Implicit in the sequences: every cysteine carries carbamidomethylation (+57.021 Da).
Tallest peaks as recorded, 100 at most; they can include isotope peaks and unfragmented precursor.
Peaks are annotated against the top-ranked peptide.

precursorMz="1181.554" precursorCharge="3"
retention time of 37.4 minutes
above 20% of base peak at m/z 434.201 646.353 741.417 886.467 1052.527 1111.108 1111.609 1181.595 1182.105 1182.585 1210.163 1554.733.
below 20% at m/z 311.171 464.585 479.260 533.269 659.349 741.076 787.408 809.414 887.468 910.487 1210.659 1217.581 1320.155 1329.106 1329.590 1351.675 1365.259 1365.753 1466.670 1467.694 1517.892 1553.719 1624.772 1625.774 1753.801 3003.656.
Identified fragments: 434.201 y4, 533.269 y5, 646.353 y6, 809.414 y7, 1052.527 y9, 1351.675 y12, 1466.670 y13, 1553.719 y14, 1624.772 y15, 1753.801 y16, 1329.106 y25²⁺, 659.349 b6, 787.408 b7, 886.467 b8, 887.468 b8 M+1, 1554.733 y14 M+1, 1625.774 y15 M+1
Sequence: LVM(+15.99)EGIQVPAGEVYDATEASN(+0.98)GELGWYLVSDGR
Assignment confidence: 0.90
Formula: C155H236N38O55S; Theoretical neutral mass: 3541.6559 Da; Matched intensity: 36%; Bonds covered: 13 of 32; Observed mass: 3541.640 Da; Order taken from the database: L1-I6, P9-T17, G22-L24, G25-W26, S30-R33

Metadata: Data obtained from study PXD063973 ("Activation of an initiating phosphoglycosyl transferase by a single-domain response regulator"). The sample originates from Myxococcus xanthus DK 1622. Sample details: strain: DK1622 background; material: cells. The digestion used trypsin. Data were collected with HCD fragmentation on Orbitrap Exploris 480.